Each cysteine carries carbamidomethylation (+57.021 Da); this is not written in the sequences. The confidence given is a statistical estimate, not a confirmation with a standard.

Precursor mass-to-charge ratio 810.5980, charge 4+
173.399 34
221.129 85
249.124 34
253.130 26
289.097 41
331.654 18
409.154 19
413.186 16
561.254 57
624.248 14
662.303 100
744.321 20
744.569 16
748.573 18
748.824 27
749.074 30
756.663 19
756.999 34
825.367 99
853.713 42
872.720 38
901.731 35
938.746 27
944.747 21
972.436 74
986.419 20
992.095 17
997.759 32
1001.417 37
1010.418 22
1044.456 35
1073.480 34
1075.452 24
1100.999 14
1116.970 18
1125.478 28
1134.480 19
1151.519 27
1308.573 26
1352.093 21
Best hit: TFCQSGPCTINNAHNTESFTFYTGNHPH
Chance of being right: 99%
Mods: only the fixed ones; Formula: C139H195N41O46S2; Monoisotopic mass: 3238.3621 Da; Intensity explained: 83%; Backbone bonds with an ion: 15 of 27; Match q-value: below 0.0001; Protein match: Uncharacterized protein (FEAC_24950, A0A0D8FU75); Location: 163-190; Organism: Ferrimicrobium acidiphilum; Precursor neutral mass: 3238.363 Da; Specificity: one end was not made by the enzyme; Order not fixed by the main ion series: T1-F2, P7-C8, N11-S18, G24-H26, P27-H28
Labelled peaks:
m/z 253.130: y2
m/z 561.254: y5
m/z 662.303: y6
m/z 331.654: y6 2+
m/z 825.367: y7
m/z 413.186: y7 2+
m/z 972.436: y8
m/z 1073.480: y9
m/z 1044.456: y18 2+
m/z 1100.999: y19 2+
m/z 1151.519: y20 2+
m/z 853.713: y22 3+
m/z 1308.573: y23 2+
m/z 872.720: y23 3+
m/z 1352.093: y24 2+
m/z 901.731: y24 3+
m/z 997.759: y26 3+
m/z 748.573: y26 4+
m/z 249.124: b2
m/z 409.154: b3
m/z 624.248: b5
m/z 1010.418: b18 2+
m/z 1134.480: b20 2+
m/z 1001.417: b18-H2O 2+
m/z 1075.452: b19-NH3 2+
m/z 1125.478: b20-H2O 2+
m/z 221.129: a2
m/z 289.097: internal-CQ
m/z 748.824: y26 4+ isotope
m/z 749.074: y26 4+ 2nd isotope

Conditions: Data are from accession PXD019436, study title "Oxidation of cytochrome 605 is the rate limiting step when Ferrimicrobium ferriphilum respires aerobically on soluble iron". Biological source: Ferrimicrobium acidiphilum DSM 19497. Proteins were cut into peptides with trypsin. Instrument = Orbitrap Fusion; fragmentation = HCD.